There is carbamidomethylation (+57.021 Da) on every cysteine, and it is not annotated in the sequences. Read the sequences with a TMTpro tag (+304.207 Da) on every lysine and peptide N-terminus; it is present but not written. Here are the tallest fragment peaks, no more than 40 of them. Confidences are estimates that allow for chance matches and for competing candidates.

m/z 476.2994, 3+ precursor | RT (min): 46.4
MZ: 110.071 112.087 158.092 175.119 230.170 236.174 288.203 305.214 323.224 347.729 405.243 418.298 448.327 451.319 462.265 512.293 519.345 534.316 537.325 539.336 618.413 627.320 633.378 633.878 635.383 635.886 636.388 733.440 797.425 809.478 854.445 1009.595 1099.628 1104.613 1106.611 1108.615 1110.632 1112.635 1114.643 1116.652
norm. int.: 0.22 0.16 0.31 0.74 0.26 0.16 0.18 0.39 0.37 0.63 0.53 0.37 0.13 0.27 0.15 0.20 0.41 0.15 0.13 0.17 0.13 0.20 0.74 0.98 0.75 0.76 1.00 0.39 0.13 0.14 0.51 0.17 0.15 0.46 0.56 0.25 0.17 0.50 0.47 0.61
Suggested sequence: LTVDKSR - 98%
Modified residues: only the fixed ones
Formula: C50[13C]14H113N13[15N]4O18
Precursor mass error: -2.6 ppm
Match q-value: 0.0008
Precursor neutral mass: 1425.876 Da
Residues whose order the peaks leave open: K5-S6
Ions assigned: 112.087 [imm(R-NH3)]; 158.092 [y1-NH3]; 175.119 [y1]; 305.214 [cleaved tag]; 347.729 [y3 2+]; 405.243 [y4 2+]; 418.298 [b1]; 519.345 [b2]; 618.413 [b3]; 733.440 [b4]; 809.478 [y4]; 1009.595 [y6]

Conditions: Origin (species): Homo sapiens. Proteolysis: trypsin. Instrument: Orbitrap Exploris 480; fragmentation: HCD.